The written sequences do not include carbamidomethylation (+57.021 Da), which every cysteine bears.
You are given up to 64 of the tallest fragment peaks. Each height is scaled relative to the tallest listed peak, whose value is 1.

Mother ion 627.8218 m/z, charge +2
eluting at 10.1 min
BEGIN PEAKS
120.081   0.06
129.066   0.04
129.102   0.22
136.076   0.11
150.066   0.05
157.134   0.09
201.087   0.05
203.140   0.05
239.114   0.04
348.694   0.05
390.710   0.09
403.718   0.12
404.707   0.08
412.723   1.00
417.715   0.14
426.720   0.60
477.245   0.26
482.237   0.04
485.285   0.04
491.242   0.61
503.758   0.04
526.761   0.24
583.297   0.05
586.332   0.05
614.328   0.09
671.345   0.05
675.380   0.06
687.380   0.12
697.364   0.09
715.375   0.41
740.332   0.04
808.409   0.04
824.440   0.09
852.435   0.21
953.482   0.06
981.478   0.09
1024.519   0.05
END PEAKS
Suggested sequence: GAISRETHEAIA
Estimated confidence: 0.99
Other possibilities: none
Elemental formula: C52H87N17O19
Intensity explained: 57%
Cleavages seen: 8 of 11
From protein: glutamate synthase (ferredoxin) (11415038, Q2HW53)
Position in protein: 969-980
Precursor neutral mass: 1253.629 Da
Order not shown by the fragments: G1-A2, I3-R5
Peaks accounted for: 129.066 = b2+, 201.087 = int. EA, 203.140 = y2+, 239.114 = int. TH, 417.715 = b8-H2O++, 426.720 = b8++, 482.237 = b9-H2O++, 485.285 = b5+, 491.242 = b9++, 526.761 = b10++, 583.297 = b11++, 586.332 = a6+, 614.328 = b6+, 687.380 = a7+, 697.364 = b7-H2O+, 715.375 = b7+, 824.440 = a8+, 852.435 = b8+, 953.482 = a9+, 981.478 = b9+

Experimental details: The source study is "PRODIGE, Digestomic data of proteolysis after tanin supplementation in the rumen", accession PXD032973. Species: Medicago x varia. The samples were not digested with a protease.